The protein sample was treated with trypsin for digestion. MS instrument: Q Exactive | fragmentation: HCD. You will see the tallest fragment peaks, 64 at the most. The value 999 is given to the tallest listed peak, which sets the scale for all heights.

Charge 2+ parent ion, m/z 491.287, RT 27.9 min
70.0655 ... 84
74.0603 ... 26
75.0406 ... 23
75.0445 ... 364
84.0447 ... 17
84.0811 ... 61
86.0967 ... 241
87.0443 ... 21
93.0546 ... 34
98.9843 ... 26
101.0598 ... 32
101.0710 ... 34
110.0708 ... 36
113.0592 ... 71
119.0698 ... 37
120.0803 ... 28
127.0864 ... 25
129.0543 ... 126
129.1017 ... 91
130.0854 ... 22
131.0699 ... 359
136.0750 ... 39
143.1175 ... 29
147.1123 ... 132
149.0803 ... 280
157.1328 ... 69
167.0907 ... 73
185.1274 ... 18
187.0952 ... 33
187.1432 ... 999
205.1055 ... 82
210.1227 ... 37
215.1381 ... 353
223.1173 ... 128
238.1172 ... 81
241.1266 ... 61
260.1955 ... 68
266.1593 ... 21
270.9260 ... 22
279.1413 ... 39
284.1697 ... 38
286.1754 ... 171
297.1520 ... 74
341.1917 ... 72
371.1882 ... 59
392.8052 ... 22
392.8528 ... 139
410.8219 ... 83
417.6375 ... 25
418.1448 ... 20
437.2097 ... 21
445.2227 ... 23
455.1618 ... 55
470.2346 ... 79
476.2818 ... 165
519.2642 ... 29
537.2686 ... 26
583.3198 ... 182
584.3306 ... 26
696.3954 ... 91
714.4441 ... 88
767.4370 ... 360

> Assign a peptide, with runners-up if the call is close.
TLAILEGHK, 90%

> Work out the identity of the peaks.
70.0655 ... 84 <?>
74.0603 ... 26 <a1>
75.0406 ... 23 <?>
75.0445 ... 364 <?>
84.0447 ... 17 <imm(E-H2O)>
84.0811 ... 61 <imm(K-NH3)>
86.0967 ... 241 <imm(L/I)>
87.0443 ... 21 <?>
93.0546 ... 34 <?>
98.9843 ... 26 <?>
101.0598 ... 32 <?>
101.0710 ... 34 <?>
110.0708 ... 36 <imm(H)>
113.0592 ... 71 <?>
119.0698 ... 37 <?>
120.0803 ... 28 <?>
127.0864 ... 25 <?>
129.0543 ... 126 <?>
129.1017 ... 91 <y1-H2O>
130.0854 ... 22 <y1-NH3>
131.0699 ... 359 <?>
136.0750 ... 39 <?>
143.1175 ... 29 <?>
147.1123 ... 132 <y1>
149.0803 ... 280 <?>
157.1328 ... 69 <internal-LA-CO>
167.0907 ... 73 <?>
185.1274 ... 18 <internal-LA>
187.0952 ... 33 <?>
187.1432 ... 999 <a2>
205.1055 ... 82 <?>
210.1227 ... 37 <?>
215.1381 ... 353 <b2>
223.1173 ... 128 <?>
238.1172 ... 81 <?>
241.1266 ... 61 <?>
260.1955 ... 68 <?>
266.1593 ... 21 <y2-H2O>
270.9260 ... 22 <?>
279.1413 ... 39 <?>
284.1697 ... 38 <y2>
286.1754 ... 171 <b3>
297.1520 ... 74 <?>
341.1917 ... 72 <y3>
371.1882 ... 59 <?>
392.8052 ... 22 <?>
392.8528 ... 139 <?>
410.8219 ... 83 <?>
417.6375 ... 25 <?>
418.1448 ... 20 <?>
437.2097 ... 21 <internal-LEGH>
445.2227 ... 23 <?>
455.1618 ... 55 <?>
470.2346 ... 79 <y4>
476.2818 ... 165 <?>
519.2642 ... 29 <?>
537.2686 ... 26 <?>
583.3198 ... 182 <y5>
584.3306 ... 26 <?>
696.3954 ... 91 <y6>
714.4441 ... 88 <?>
767.4370 ... 360 <y7>

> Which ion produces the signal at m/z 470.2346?
Ion y4 is the peak at m/z 470.2346: the last 4 residues (EGHK), charge 1+.

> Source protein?
Ribosome biogenesis protein YTM1 (YTM1, Q12024), residues 200 to 208.

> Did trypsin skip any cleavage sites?
None present.